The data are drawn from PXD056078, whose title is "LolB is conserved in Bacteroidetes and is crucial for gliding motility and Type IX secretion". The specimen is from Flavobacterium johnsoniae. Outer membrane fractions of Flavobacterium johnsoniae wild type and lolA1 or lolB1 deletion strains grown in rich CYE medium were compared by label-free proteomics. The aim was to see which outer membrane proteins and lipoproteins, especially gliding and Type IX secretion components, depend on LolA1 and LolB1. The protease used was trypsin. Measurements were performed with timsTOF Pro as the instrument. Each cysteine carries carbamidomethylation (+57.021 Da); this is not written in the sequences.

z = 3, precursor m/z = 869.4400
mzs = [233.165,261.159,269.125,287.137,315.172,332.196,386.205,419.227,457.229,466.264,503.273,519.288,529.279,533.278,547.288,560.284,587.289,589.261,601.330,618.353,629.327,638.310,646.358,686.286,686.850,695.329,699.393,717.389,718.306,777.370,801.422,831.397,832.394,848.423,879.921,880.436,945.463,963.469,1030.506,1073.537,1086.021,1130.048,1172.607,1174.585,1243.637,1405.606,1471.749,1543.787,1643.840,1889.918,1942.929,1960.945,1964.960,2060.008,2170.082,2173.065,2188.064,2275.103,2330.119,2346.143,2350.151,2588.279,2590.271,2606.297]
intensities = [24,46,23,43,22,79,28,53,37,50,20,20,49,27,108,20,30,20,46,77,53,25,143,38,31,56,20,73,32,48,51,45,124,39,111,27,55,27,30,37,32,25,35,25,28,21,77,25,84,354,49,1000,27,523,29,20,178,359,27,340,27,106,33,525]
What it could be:
* LFASQVAMDTAVEAVQIHGGN[+0.9840]GYVK	95%
Modified residues: deamidation on N21
Molecular formula: C115H180N30O37S
Error: +5.2 ppm
Explained intensity: 85%
Bonds covered: 18 of 24
Ions assigned: 1960.95 y19 | 2606.30 precursor | 2060.01 y20 | 2275.10 y22 | 1889.92 y18 | 2346.14 y23 | 2188.06 y21 | 646.36 b6 | 832.39 y8 | 879.92 y17++ | 547.29 b5 | 1643.84 y16 | 332.20 b3 | 1471.75 y14 | 717.39 b7 | 695.33 y7 | 945.46 y9 | 419.23 b4 | 629.33 b6-NH3 | 466.26 y4 | 1942.93 y19-H2O | 529.28 b5-H2O | 261.16 b2 | 831.40 b8-NH3 | 848.42 b8 | 1073.54 y10 | 1172.61 y11 | 1086.02 y21-NH3++ | 686.85 y13++ | 1030.51 y20++ | 2170.08 y21-H2O | 1243.64 y12 | 386.21 internal ASQV | 963.47 b9 | 638.31 y6 | 233.17 a2 | 699.39 b7-H2O | 519.29 a5